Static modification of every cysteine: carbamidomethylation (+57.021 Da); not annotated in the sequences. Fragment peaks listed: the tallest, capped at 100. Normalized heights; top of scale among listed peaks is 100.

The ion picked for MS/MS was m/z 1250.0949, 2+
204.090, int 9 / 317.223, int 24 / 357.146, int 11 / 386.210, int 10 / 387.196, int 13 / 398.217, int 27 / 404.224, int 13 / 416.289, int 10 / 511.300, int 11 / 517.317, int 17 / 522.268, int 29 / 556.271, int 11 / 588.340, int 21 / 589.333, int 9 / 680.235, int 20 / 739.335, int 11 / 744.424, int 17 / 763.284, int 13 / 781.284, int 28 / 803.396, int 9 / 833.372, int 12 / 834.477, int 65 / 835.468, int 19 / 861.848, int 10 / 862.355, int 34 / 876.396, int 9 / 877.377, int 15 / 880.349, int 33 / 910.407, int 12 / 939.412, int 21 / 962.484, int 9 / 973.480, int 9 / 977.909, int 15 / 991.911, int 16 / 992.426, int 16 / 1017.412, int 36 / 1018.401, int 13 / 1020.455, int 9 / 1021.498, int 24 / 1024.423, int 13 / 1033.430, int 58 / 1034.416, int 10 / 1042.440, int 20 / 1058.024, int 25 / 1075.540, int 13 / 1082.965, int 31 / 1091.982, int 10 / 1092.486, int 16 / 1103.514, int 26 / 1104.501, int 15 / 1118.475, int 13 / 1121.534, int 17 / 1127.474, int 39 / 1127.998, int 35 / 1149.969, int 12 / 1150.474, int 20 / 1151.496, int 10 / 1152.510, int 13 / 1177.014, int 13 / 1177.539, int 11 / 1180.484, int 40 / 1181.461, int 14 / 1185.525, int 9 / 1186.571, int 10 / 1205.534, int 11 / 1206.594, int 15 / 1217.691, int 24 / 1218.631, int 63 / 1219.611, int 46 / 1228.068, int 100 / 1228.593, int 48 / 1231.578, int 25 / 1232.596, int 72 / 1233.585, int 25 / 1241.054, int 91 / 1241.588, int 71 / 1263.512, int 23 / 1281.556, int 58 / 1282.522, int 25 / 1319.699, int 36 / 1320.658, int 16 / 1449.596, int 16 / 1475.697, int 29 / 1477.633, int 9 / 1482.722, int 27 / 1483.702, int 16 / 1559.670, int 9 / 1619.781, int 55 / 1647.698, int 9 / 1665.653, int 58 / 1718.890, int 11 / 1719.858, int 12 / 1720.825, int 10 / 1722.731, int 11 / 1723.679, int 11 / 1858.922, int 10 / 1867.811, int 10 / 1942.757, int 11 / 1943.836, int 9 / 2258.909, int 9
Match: DN[Ammonia-loss]GDGTHTVHYTPATDGPYTVAVK, 70%
Matched peaks: 317.223 [y3] | 416.289 [y4] | 834.477 [y8] | 1218.631 [y12] | 1319.699 [y13] | 1482.722 [y14] | 1619.781 [y15] | 1718.890 [y16] | 1058.024 [y20^2] | 680.235 [b7] | 781.284 [b8] | 880.349 [b9] | 1017.412 [b10] | 1180.484 [b11] | 1449.596 [b14] | 1665.653 [b16] | 1722.731 [b17] | 861.848 [b17^2] | 991.911 [b19^2] | 1042.440 [b20^2] | 1091.982 [b21^2] | 1127.474 [b22^2] | 1177.014 [b23^2] | 763.284 [b8-H2O] | 1263.512 [b12-H2O] | 1647.698 [b16-H2O] | 1033.430 [b20-H2O^2] | 1082.965 [b21-H2O^2] | 1118.475 [b22-H2O^2] | 1241.054 [precursor-H2O^2] | 1241.588 [precursor-NH3^2] | 1092.486 [b21^2 M+1]

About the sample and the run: The sample was obtained from Homo sapiens. Recorded for this sample: strain: HK-2; material: cells. Protein digestion was performed with trypsin. The measurements used Q Exactive as the mass spectrometer and HCD for fragmentation.